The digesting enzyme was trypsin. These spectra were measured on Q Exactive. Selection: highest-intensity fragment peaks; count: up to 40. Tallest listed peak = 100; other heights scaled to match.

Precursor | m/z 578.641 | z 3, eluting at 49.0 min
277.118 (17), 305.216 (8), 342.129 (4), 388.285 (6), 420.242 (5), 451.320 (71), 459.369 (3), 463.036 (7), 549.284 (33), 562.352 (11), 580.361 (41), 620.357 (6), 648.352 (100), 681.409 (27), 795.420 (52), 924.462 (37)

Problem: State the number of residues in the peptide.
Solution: The peptide is 9 residues long.

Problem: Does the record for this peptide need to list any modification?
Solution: Yes. Present: a TMTpro tag on the N-terminus and a TMTpro tag on K9.

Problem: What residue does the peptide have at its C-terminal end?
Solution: Lysine [K].

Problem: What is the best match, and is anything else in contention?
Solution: (+304.21)-DEVFEETEK(+304.21)
Assignment confidence: 99%

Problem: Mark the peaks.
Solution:
mz,ion
277.12,int FE
305.22,tag ion
420.24,b1
451.32,y1
549.28,b2
562.35,y2-H2O
580.36,y2
620.36,a3
648.35,b3
681.41,y3
795.42,b4
924.46,b5

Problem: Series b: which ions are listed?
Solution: b1, b2, b3, b4 and b5.

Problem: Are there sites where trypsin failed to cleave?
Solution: Count: 0.

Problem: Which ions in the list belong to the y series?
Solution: y1, y2 and y3.